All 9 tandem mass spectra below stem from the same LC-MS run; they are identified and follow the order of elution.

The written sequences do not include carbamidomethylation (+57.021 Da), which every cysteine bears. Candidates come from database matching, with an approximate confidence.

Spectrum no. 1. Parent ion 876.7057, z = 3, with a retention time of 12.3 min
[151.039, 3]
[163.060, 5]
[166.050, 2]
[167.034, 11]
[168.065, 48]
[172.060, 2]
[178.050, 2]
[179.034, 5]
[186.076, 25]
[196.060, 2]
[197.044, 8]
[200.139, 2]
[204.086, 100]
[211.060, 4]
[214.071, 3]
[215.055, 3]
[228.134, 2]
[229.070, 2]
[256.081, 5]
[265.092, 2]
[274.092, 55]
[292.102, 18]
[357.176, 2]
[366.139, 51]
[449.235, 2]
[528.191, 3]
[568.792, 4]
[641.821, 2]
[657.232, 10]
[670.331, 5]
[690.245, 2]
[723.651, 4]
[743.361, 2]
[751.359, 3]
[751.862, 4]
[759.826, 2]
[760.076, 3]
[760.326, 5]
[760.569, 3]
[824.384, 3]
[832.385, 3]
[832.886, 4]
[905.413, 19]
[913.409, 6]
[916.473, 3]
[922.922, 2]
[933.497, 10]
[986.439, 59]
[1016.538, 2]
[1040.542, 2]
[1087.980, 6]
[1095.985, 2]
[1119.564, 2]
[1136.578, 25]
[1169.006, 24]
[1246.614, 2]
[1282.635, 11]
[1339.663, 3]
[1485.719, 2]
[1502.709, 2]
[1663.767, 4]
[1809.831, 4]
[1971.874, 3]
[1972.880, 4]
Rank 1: NLEKN(HexNAc3Hex4Fuc1NeuAc1)STK - fairly confident
Annotation: 449.235: y4+ | 228.134: b2+ | 357.176: b3+ | 200.139: a2+ | 168.065: HexNAc-2H2O oxonium | 186.076: HexNAc-H2O oxonium | 204.086: HexNAc oxonium | 274.092: NeuAc-H2O oxonium | 292.102: NeuAc oxonium | 366.139: HexHexNAc oxonium | 528.191: Hex2HexNAc oxonium | 568.792: Y1++ | 641.821: Y1+Fuc++ | 657.232: HexHexNAcNeuAc oxonium | 670.331: Y2++ | 743.361: Y2+Fuc++ | 751.359: Y3++ | 832.385: Y4++ | 913.409: Y5++ | 933.497: Y0+ | 1136.578: Y1+ | 1282.635: Y1+Fuc+ | 1339.663: Y2+ | 1485.719: Y2+Fuc+ | 1663.767: Y4+ | 751.862: Y3++ iso1 | 832.886: Y4++ iso1

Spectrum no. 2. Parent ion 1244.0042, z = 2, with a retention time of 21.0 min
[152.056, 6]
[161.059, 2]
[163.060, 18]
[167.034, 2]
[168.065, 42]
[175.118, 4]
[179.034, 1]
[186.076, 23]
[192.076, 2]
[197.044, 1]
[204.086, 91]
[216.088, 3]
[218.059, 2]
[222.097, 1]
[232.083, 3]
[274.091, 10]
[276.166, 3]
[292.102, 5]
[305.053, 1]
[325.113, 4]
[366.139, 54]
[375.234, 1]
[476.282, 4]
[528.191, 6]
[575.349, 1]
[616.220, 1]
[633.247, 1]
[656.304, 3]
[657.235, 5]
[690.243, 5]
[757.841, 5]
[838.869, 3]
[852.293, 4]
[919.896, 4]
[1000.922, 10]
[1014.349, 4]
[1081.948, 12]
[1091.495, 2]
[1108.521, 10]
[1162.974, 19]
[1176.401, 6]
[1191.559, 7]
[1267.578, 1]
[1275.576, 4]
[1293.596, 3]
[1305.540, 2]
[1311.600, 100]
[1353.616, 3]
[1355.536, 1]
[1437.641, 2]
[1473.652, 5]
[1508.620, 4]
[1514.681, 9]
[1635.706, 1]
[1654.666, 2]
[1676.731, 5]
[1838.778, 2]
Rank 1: GCMANVTVTR with an N-glycan of about 1378 Da, composition not settled - fairly confident
Annotation: 175.118: y1+ | 276.166: y2+ | 375.234: y3+ | 476.282: y4+ | 575.349: y5+ | 218.059: b2+ | 633.247: b6+ | 616.220: b6-NH3+ | 168.065: HexNAc-2H2O oxonium | 186.076: HexNAc-H2O oxonium | 204.086: HexNAc oxonium | 366.139: HexHexNAc oxonium | 528.191: Hex2HexNAc oxonium | 656.304: Y1++ | 757.841: Y2++ | 838.869: Y3++ | 919.896: Y4++ | 1000.922: Y5++ | 1108.521: Y0+ | 1311.600: Y1+ | 1514.681: Y2+ | 1676.731: Y3+ | 1838.778: Y4+

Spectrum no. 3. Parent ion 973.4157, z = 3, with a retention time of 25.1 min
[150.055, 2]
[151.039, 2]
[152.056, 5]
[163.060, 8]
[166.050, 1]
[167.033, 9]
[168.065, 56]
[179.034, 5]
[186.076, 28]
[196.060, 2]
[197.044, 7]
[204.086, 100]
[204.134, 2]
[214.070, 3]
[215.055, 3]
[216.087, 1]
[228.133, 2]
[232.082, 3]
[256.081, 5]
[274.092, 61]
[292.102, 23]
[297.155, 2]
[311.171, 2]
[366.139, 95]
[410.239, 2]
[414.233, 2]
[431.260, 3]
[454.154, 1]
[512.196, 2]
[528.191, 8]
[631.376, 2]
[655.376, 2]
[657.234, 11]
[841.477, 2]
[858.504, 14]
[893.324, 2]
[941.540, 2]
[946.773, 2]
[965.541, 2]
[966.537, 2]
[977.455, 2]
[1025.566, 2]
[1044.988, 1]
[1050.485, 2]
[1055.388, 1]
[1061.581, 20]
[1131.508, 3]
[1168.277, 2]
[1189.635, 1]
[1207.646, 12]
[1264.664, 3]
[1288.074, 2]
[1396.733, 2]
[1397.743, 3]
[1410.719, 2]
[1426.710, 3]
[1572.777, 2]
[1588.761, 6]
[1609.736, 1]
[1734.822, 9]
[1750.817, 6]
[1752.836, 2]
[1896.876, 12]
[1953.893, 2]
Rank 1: N(HexNAc4Hex5Fuc1NeuAc1)LSIQVGK - fairly confident
Annotation: 204.134: y2+ | 431.260: y4+ | 631.376: y6+ | 228.133: b2+ | 655.376: b6+ | 414.233: y4-NH3+ | 297.155: b3-H2O+ | 410.239: b4-H2O+ | 168.065: HexNAc-2H2O oxonium | 186.076: HexNAc-H2O oxonium | 204.086: HexNAc oxonium | 274.092: NeuAc-H2O oxonium | 292.102: NeuAc oxonium | 366.139: HexHexNAc oxonium | 512.196: HexHexNAcFuc oxonium | 528.191: Hex2HexNAc oxonium | 657.234: HexHexNAcNeuAc oxonium | 858.504: Y0+ | 1061.581: Y1+ | 1207.646: Y1+Fuc+ | 1264.664: Y2+ | 1410.719: Y2+Fuc+ | 1426.710: Y3+ | 1588.761: Y4+ | 1750.817: Y5+

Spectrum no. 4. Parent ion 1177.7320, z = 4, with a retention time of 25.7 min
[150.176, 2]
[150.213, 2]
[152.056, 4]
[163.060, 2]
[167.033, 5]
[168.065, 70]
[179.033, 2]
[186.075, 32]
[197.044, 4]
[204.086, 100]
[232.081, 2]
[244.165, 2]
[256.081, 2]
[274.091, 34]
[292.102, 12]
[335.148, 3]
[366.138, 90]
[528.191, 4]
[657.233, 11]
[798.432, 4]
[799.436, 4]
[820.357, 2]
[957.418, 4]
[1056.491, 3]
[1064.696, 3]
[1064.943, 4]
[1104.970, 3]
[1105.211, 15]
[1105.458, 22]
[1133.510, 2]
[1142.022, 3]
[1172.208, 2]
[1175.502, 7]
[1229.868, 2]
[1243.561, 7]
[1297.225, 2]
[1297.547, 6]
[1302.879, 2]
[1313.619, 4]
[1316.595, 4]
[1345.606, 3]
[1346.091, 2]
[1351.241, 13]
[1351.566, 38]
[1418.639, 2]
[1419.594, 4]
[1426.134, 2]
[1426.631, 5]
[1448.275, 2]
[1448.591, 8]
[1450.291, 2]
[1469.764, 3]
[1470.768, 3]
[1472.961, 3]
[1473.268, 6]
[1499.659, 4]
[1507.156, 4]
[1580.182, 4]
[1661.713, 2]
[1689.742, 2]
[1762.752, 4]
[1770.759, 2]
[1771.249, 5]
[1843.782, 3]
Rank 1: WPAEKEN(HexNAc5Hex6Fuc1NeuAc1)DTGVVHQVEECR - fairly confident
Annotation: 335.148: y2+ | 820.357: y6+ | 957.418: y7+ | 1056.491: y8+ | 1313.619: y11+ | 168.065: HexNAc-2H2O oxonium | 186.075: HexNAc-H2O oxonium | 204.086: HexNAc oxonium | 274.091: NeuAc-H2O oxonium | 292.102: NeuAc oxonium | 366.138: HexHexNAc oxonium | 528.191: Hex2HexNAc oxonium | 657.233: HexHexNAcNeuAc oxonium | 1142.022: Y0++ | 1243.561: Y1++ | 1316.595: Y1+Fuc++ | 1426.134: Y3++ | 1507.156: Y4++ | 1426.631: Y3++ iso1

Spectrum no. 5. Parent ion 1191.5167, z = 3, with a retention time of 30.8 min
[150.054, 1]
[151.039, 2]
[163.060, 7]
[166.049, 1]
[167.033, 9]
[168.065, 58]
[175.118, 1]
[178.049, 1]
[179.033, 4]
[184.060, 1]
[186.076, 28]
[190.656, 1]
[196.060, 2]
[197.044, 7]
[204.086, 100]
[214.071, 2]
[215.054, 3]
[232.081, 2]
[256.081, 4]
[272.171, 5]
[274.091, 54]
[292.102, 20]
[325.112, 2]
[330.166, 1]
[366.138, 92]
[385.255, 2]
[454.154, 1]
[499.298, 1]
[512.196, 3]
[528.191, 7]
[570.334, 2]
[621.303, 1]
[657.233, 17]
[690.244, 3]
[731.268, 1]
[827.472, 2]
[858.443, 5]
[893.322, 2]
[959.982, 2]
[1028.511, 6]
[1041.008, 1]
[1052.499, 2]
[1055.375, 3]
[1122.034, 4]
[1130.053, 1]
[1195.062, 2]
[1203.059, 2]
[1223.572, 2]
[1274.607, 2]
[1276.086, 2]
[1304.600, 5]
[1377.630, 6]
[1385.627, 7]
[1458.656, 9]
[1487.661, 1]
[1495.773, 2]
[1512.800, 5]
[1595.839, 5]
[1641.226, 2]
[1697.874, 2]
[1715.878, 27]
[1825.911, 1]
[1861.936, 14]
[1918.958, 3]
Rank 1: ITDIEN(HexNAc4Hex5Fuc1NeuAc1)GSLANIPR - fairly confident
Annotation: 175.118: y1+ | 272.171: y2+ | 385.255: y3+ | 499.298: y4+ | 570.334: y5+ | 827.472: y8+ | 330.166: b3+ | 168.065: HexNAc-2H2O oxonium | 186.076: HexNAc-H2O oxonium | 204.086: HexNAc oxonium | 274.091: NeuAc-H2O oxonium | 292.102: NeuAc oxonium | 366.138: HexHexNAc oxonium | 512.196: HexHexNAcFuc oxonium | 528.191: Hex2HexNAc oxonium | 657.233: HexHexNAcNeuAc oxonium | 858.443: Y1++ | 959.982: Y2++ | 1041.008: Y3++ | 1122.034: Y4++ | 1203.059: Y5++ | 1512.800: Y0+ | 1715.878: Y1+ | 1861.936: Y1+Fuc+ | 1918.958: Y2+

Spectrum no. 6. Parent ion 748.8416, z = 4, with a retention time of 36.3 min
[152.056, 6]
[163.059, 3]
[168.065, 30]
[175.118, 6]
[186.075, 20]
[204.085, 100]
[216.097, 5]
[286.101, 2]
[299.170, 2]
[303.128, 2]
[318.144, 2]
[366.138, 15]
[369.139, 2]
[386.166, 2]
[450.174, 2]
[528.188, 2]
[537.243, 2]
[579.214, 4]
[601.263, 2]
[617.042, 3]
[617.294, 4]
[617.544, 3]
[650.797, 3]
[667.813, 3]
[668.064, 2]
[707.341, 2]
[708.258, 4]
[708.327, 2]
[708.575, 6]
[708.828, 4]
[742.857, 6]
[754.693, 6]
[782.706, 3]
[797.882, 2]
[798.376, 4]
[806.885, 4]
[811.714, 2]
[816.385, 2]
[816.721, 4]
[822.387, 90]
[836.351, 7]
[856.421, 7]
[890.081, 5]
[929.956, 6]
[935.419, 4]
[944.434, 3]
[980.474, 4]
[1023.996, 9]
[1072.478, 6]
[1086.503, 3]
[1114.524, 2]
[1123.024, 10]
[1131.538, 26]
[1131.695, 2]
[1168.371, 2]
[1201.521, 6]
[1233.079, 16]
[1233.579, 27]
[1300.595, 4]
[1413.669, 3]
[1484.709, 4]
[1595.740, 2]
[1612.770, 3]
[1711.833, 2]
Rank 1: TN(HexNAc2Hex2)STFVQALVEHVKEECDR - fairly confident
Annotation: 175.118: y1+ | 450.174: y3+ | 579.214: y4+ | 708.258: y5+ | 836.351: y6+ | 935.419: y7+ | 1072.478: y8+ | 1201.521: y9+ | 601.263: y9++ | 1300.595: y10+ | 650.797: y10++ | 1413.669: y11+ | 707.341: y11++ | 1484.709: y12+ | 742.857: y12++ | 1612.770: y13+ | 806.885: y13++ | 1711.833: y14+ | 856.421: y14++ | 929.956: y15++ | 980.474: y16++ | 1023.996: y17++ | 216.097: b2+ | 303.128: b3+ | 1595.740: y13-NH3+ | 797.882: y13-H2O++ | 798.376: y13-NH3++ | 286.101: b3-NH3+ | 386.166: b4-H2O+ | 168.065: HexNAc-2H2O oxonium | 186.075: HexNAc-H2O oxonium | 204.085: HexNAc oxonium | 366.138: HexHexNAc oxonium | 528.188: Hex2HexNAc oxonium | 617.042: Y1++++ | 667.813: Y2++++ | 708.327: Y3++++ | 754.693: Y0+++ | 822.387: Y1+++ | 890.081: Y2+++ | 1131.538: Y0++ | 1233.079: Y1++ | 299.170: VQA internal | 617.294: Y1++++ iso1 | 617.544: Y1++++ iso2 | 668.064: Y2++++ iso1 | 708.575: Y3++++ iso1 | 708.828: Y3++++ iso2 | 1233.579: Y1++ iso1

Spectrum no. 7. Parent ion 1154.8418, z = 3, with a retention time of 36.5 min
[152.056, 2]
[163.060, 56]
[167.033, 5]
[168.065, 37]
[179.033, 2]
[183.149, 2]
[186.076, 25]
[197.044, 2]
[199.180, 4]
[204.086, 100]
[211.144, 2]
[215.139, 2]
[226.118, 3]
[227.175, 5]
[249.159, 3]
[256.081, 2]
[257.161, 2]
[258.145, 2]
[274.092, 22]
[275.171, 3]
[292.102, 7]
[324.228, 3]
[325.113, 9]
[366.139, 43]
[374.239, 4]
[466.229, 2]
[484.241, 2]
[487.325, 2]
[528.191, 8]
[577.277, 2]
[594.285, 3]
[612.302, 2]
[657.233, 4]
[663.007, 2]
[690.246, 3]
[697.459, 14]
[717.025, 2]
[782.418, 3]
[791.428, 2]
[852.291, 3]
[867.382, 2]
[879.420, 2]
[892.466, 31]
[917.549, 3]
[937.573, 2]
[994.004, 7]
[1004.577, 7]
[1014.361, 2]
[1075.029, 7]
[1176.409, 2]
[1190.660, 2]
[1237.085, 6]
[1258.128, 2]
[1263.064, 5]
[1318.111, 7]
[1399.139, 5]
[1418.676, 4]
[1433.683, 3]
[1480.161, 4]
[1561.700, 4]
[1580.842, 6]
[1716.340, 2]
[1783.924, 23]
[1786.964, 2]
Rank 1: IYNWSGYPLLVQK, glycosylated (about 1882 Da of glycan, composition uncertain) - fairly confident
Annotation: 275.171: y2+ | 374.239: y3+ | 487.325: y4+ | 697.459: y6+ | 917.549: y8+ | 1004.577: y9+ | 1190.660: y10+ | 577.277: b4+ | 257.161: y2-H2O+ | 258.145: y2-NH3+ | 249.159: a2+ | 168.065: HexNAc-2H2O oxonium | 186.076: HexNAc-H2O oxonium | 204.086: HexNAc oxonium | 274.092: NeuAc-H2O oxonium | 292.102: NeuAc oxonium | 366.139: HexHexNAc oxonium | 528.191: Hex2HexNAc oxonium | 657.233: HexHexNAcNeuAc oxonium | 663.007: Y2+++ | 717.025: Y3+++ | 892.466: Y1++ | 994.004: Y2++ | 1075.029: Y3++ | 1237.085: Y5++ | 1580.842: Y0+ | 1783.924: Y1+ | 183.149: PL-CO internal | 199.180: LL-CO internal | 211.144: PL internal | 227.175: LL internal | 324.228: PLL internal

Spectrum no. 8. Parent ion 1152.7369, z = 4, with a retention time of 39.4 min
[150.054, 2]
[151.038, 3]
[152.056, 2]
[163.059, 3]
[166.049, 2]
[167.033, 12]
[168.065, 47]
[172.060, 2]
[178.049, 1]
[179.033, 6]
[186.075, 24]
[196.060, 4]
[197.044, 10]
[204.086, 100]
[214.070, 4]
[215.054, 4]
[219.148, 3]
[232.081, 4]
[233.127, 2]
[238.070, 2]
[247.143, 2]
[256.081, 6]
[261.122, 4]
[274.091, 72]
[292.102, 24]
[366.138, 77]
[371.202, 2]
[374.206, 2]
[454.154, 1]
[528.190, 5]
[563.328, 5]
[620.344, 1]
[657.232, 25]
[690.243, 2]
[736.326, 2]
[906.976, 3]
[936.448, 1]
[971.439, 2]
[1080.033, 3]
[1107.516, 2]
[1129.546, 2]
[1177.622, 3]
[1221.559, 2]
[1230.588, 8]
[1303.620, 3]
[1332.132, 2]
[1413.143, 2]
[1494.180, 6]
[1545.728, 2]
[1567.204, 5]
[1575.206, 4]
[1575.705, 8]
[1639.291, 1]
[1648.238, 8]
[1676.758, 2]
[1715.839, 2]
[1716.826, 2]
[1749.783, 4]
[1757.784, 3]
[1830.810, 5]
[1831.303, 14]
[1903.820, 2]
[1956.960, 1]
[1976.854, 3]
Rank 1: VFPYISVMVNN(HexNAc4Hex5Fuc1NeuAc2)GSLSYDHSK - fairly confident
Annotation: 371.202: y3+ | 736.326: y6+ | 936.448: y8+ | 1107.516: y10+ | 1221.559: y11+ | 247.143: b2+ | 620.344: b5+ | 219.148: a2+ | 168.065: HexNAc-2H2O oxonium | 186.075: HexNAc-H2O oxonium | 204.086: HexNAc oxonium | 274.091: NeuAc-H2O oxonium | 292.102: NeuAc oxonium | 366.138: HexHexNAc oxonium | 528.190: Hex2HexNAc oxonium | 657.232: HexHexNAcNeuAc oxonium | 1230.588: Y1++ | 1303.620: Y1+Fuc++ | 1332.132: Y2++ | 1413.143: Y3++ | 1494.180: Y4++ | 1575.206: Y5++ | 233.127: PY-CO internal | 261.122: PY internal | 374.206: PYI internal | 1575.705: Y5++ iso1

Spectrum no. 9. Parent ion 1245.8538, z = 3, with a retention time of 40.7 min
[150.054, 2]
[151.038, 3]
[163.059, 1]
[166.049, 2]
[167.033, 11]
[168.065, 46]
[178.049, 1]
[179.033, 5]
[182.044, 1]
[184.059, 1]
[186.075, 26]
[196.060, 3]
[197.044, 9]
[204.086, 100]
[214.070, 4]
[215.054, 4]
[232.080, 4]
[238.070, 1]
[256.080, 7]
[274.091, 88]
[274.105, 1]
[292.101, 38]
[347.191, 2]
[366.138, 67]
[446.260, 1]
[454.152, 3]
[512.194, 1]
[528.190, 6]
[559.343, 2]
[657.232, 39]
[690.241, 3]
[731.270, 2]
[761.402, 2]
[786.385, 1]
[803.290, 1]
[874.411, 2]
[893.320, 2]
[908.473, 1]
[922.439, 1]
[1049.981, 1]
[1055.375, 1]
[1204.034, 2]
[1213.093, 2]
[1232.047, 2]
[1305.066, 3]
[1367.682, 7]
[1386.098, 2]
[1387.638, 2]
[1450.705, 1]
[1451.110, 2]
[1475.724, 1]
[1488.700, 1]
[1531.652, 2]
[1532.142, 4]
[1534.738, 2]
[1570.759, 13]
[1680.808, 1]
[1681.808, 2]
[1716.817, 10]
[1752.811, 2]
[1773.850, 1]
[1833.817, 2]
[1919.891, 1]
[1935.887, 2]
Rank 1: NMTLFSDLVAEK with an N-glycan of about 2368 Da, composition not settled - fairly confident
Annotation: 347.191: y3+ | 446.260: y4+ | 559.343: y5+ | 761.402: y7+ | 908.473: y8+ | 922.439: b8+ | 168.065: HexNAc-2H2O oxonium | 186.075: HexNAc-H2O oxonium | 204.086: HexNAc oxonium | 274.091: NeuAc-H2O oxonium | 292.101: NeuAc oxonium | 366.138: HexHexNAc oxonium | 512.194: HexHexNAcFuc oxonium | 528.190: Hex2HexNAc oxonium | 657.232: HexHexNAcNeuAc oxonium | 1367.682: Y0+ | 1570.759: Y1+ | 1716.817: Y1+Fuc+ | 1773.850: Y2+ | 1919.891: Y2+Fuc+ | 1935.887: Y3+

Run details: The digesting enzyme was trypsin. These are HCD spectra.